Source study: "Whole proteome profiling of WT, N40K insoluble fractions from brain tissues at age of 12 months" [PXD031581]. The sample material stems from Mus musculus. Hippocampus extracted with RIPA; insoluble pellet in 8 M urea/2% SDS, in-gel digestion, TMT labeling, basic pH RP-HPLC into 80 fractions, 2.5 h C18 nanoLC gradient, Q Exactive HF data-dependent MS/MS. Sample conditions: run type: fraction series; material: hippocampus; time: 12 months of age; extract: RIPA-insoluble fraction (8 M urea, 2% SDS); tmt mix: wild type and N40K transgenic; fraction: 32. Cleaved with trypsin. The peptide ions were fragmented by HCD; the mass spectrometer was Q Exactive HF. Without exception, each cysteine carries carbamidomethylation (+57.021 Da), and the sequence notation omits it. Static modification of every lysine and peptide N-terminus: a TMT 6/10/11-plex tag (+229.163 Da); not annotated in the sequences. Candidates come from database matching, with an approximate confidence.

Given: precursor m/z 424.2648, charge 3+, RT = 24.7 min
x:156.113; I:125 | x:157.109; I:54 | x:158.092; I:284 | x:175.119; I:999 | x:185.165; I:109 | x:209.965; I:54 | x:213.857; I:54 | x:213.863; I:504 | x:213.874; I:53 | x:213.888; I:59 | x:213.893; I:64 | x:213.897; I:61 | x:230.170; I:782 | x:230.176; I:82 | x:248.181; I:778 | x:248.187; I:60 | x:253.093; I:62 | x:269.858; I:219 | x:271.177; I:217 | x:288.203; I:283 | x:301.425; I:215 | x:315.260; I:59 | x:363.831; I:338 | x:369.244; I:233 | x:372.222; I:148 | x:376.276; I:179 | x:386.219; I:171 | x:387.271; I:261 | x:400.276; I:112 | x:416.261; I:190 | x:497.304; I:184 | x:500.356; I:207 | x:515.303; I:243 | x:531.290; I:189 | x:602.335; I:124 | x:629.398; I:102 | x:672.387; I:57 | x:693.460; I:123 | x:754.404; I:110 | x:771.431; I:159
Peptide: RQQEIVLR
Confidence in the match: firm, 99%
Modified residues: only the fixed ones
Calculated monoisotopic mass: 1269.7720 Da
Share of listed intensity explained: 46%
Species: Mus musculus
Neutral mass: 1269.773 Da
Stretches of unproven order: R1-Q3
What each peak is: 157.109 y1-H2O | 158.092 y1-NH3 | 175.119 y1 | 230.170 intact tag | 271.177 y2-NH3 | 288.203 y2 | 386.219 b4++ | 387.271 y3 | 497.304 b2-NH3 | 500.356 y4 | 629.398 y5 | 754.404 b4-NH3 | 771.431 b4